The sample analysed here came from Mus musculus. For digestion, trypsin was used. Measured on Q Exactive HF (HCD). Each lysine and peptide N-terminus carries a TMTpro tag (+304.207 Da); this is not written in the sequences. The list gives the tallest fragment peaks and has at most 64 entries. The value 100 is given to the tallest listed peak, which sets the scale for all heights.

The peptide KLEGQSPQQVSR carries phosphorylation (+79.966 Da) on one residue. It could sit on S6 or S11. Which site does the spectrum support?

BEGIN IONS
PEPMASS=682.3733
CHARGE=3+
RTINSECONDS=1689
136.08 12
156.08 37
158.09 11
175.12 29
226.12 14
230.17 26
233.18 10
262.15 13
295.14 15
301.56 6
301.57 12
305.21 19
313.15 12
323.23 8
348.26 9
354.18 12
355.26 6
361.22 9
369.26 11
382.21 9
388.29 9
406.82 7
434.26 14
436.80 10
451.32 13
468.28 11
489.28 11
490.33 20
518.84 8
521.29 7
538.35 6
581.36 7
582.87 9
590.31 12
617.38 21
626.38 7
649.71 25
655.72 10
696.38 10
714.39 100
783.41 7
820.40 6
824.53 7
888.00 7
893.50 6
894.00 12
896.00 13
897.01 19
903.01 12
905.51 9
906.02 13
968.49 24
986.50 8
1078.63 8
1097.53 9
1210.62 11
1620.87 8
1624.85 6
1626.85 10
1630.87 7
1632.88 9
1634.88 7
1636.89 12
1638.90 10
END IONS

The ion evidence from y2 at 262.15, y4 at 489.28 and y6 at 714.39 matches a modified S6 and not a modification on S11. KLEGQS(+79.97)PQQVSR, modified at S6.

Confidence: near certain, 99%
Fragment ions: 158.09 y1-NH3 | 175.12 y1 | 262.15 y2 | 305.21 whole tag | 354.18 int(PQQ) | 361.22 y3 | 369.26 b1++ | 489.28 y4 | 490.33 b3++ | 518.84 b4++ | 582.87 b5++ | 617.38 b6-H3PO4++ | 649.71 parent-H3PO4+++ | 696.38 y6-H2O | 714.39 y6 | 783.41 y7-H3PO4 | 968.49 y9-H3PO4 | 1097.53 y10-H3PO4 | 1210.62 y11-H3PO4